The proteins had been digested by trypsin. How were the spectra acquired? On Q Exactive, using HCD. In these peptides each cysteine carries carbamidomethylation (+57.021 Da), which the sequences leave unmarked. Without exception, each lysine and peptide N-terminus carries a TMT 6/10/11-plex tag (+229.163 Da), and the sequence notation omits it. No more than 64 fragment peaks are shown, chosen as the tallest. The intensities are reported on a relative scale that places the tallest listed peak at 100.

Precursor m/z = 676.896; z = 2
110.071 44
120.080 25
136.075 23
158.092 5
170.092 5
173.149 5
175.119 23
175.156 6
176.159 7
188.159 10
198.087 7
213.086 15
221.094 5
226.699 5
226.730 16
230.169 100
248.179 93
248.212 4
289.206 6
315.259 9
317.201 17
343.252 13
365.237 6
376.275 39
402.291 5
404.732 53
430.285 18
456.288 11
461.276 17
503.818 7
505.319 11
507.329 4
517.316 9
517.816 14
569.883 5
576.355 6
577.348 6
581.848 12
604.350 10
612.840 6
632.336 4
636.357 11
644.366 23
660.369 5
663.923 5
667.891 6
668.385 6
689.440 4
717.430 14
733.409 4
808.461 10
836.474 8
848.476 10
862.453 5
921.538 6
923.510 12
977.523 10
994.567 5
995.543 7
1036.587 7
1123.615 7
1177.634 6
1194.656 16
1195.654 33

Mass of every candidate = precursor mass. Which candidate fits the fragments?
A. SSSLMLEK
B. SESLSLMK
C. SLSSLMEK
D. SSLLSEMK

The answer is C, SLSSLMEK.

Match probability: 99%
Interpreted peaks:
ion	m/z
tag ion	230.169
a1	289.206
b1	317.201
y1	376.275
a2	402.291
b2	430.285
y2	505.319
b3	517.316
a4	576.355
b4	604.350
y3	636.357
prec-18(2+)	667.891
prec-17(2+)	668.385
a5	689.440
b5	717.430
y5	836.474
b6	848.476
y6	923.510
b7	977.523
y7	1036.587